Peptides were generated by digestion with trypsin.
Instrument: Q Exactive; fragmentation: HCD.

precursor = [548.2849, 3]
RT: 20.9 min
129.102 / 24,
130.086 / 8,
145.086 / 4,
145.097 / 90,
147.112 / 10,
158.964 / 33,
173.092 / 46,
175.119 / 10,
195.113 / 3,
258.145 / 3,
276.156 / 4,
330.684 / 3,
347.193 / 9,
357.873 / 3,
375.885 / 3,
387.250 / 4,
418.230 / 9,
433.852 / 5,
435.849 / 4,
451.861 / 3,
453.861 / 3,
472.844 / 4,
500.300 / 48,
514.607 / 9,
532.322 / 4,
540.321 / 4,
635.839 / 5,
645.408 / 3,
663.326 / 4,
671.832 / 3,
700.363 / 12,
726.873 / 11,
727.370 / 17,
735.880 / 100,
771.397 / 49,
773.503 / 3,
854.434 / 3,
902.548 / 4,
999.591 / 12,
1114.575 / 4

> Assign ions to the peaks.
y1-H2O at 129.102 | y1-NH3 at 130.086 | a2 at 145.097 | y1 at 147.112 | b2 at 173.092 | y2-H2O at 258.145 | y2 at 276.156 | y6++ at 330.684 | y3 at 347.193 | y4 at 418.230 | y11++ at 635.839 | y12++ at 700.363 | y13-H2O++ at 726.873 | y13-NH3++ at 727.370 | y13++ at 735.880 | y14++ at 771.397 | b8 at 854.434 | y10 at 1114.575

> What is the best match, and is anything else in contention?
TAAERPVEENKAAEK
Posterior probability: 99%

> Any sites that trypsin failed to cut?
Missed sites: 1, after K11.

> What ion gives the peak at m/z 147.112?
The peak at m/z 147.112 belongs to y1, i.e. the last residue (K), charge 1+.

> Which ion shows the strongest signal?
Ion y13++ is the peak at m/z 735.880: the last 13 residues (AERPVEENKAAEK), charge 2+.